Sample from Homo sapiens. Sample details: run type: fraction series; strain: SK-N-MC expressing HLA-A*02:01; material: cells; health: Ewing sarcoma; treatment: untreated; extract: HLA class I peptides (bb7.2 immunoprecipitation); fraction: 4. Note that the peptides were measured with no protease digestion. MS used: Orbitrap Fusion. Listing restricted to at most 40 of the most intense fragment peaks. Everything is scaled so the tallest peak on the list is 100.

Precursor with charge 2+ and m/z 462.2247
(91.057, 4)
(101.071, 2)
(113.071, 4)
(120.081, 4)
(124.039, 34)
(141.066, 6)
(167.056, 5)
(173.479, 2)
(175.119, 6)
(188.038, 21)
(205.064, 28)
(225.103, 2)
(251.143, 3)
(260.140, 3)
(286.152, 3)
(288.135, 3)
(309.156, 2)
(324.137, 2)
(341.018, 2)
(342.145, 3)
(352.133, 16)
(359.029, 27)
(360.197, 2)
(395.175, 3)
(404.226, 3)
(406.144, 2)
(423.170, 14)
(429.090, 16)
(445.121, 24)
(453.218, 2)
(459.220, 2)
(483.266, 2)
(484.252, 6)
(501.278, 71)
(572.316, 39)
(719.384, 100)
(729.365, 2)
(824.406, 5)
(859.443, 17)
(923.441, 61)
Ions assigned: 175.119 is y1+; 404.226 is y3+; 501.278 is y4+; 251.143 is y4++; 572.316 is y5+; 719.384 is y6+; 360.197 is y6++; 205.064 is b2+; 352.133 is b3+; 423.170 is b4+; 286.152 is y2-NH3+; 483.266 is y4-H2O+; 484.252 is y4-NH3+; 141.066 is b2-CH4SO+; 288.135 is b3-CH4SO+; 324.137 is a3+; 395.175 is a4+; 453.218 is precursor-H2O++; 923.441 is precursor+; 101.071 is Q immonium; 120.081 is F immonium
Best hit: GM(+15.99)FAPTQR - confident, 99%
Mods: oxidation on M2
Chemical formula: C39H62N12O12S
Monoisotopic mass: 922.4331 Da
Mass error: +1.9 ppm
Bonds covered: 5 of 7
Organism: Homo sapiens
Neutral mass: 922.435 Da